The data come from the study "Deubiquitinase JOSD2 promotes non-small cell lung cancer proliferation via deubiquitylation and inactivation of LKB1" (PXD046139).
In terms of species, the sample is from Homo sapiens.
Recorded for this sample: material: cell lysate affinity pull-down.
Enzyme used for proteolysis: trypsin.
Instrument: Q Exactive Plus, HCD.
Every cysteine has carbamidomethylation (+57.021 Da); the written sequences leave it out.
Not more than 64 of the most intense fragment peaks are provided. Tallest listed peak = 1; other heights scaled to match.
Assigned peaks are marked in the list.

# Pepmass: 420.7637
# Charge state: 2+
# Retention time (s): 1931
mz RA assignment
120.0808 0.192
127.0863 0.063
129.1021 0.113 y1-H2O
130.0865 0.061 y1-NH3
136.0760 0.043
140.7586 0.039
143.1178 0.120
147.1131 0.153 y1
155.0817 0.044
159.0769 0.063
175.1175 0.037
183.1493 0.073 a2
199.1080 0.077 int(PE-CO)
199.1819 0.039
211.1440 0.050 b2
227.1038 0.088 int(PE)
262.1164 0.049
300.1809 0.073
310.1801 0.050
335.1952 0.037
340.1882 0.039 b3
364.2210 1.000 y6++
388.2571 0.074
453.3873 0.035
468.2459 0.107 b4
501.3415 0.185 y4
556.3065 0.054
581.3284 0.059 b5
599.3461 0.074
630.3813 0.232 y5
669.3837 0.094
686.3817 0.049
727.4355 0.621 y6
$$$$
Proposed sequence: LPEQLIK
Assignment confidence: fairly confident
Lower-ranked matches: LPEQIIK (doubtful)
These differ only by I and L, which have the same mass.
Elemental formula: C39H69N9O11; Precursor error: +1.4 ppm; Explained intensity: 70%; Cleavages seen: 6 of 6; Observed mass: 839.513 Da; Order not shown by the fragments: none